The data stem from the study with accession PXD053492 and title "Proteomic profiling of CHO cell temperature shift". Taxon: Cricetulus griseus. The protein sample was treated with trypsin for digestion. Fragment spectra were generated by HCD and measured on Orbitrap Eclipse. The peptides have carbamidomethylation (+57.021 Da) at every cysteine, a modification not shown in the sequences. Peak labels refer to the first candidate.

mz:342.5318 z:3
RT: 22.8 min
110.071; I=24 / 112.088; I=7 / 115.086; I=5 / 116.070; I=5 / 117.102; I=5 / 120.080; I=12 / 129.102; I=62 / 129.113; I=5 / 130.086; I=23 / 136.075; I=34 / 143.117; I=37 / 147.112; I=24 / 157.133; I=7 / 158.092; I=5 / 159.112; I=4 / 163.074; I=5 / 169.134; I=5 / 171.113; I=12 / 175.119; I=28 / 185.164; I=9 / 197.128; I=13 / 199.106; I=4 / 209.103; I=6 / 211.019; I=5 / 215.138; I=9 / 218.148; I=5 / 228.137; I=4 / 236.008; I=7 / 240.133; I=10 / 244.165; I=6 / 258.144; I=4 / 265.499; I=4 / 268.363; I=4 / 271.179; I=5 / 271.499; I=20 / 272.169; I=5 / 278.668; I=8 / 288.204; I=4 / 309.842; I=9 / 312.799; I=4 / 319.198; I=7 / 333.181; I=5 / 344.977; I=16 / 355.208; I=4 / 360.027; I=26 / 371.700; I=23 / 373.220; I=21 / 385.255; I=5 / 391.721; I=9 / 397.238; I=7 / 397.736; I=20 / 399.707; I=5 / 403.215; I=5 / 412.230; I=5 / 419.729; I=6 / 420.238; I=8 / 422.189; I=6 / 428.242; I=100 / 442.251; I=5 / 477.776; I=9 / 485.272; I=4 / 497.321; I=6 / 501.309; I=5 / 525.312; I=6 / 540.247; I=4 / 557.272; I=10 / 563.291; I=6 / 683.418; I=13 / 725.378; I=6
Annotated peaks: 428.24 y7++ | 143.12 a2+ | 175.12 y1+ | 371.70 y6++ | 171.11 b2+ | 477.78 y8++ | 278.67 y4++ | 112.09 R-NH3 immonium | 419.73 y7-NH3++ | 272.17 y2+ | 129.11 R immonium | 158.09 y1-NH3+
Proposed sequence: AVLGEQRPR, 99%
Molecular formula: C43H76N16O13
Theoretical neutral mass: 1024.5778 Da
Precursor mass error: -4.1 ppm
Matched intensity: 30%
Cleavages seen: 6 of 8
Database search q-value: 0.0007
Neutral mass: 1024.574 Da